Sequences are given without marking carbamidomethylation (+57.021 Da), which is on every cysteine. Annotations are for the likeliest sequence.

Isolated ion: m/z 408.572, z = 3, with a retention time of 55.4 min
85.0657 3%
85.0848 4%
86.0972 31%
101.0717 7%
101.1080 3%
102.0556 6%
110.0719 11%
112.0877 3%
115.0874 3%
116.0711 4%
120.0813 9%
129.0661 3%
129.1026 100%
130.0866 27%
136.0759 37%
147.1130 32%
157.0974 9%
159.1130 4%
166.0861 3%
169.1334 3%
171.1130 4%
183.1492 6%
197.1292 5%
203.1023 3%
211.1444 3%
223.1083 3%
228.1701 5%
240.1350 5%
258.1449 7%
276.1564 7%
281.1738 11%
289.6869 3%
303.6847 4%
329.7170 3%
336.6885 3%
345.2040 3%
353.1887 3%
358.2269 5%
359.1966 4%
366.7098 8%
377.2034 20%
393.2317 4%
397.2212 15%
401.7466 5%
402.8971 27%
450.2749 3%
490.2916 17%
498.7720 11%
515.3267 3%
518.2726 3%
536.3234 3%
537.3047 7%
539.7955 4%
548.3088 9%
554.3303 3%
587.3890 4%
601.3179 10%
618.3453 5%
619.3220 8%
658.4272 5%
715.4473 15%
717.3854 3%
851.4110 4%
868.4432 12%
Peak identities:
y1 +K: 147.1130
y2 +E: 276.1564
y3 +T: 377.2034
y4 +I: 490.2916
y5 +Q: 618.3453
y7 +SY: 868.4432
y8++ +K: 498.7720
y9++ +V: 548.3088
b2 +KV: 228.1701
b5++ +KSY: 303.6847
y1-H2O: 129.1026
y1-NH3: 130.0866
y2-H2O: 258.1449
y3-H2O: 359.1966
y5-NH3: 601.3179
y7-NH3: 851.4110
y9-NH3++: 539.7955
b2-NH3: 211.1444
a1: 101.1080
precursor-NH3+++: 402.8971
immonium L/I: 86.0972
immonium Q: 101.0717
immonium E: 102.0556
immonium Y: 136.0759
Sequence: KVKSYQITEK
ID confidence: 0.99
Modifications: none; Bond coverage: 8 of 9; Taxon: Homo sapiens

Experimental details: Sample species: Homo sapiens. Recorded for this sample: material: glioblastoma cell line cells. Spectra were acquired by HCD fragmentation.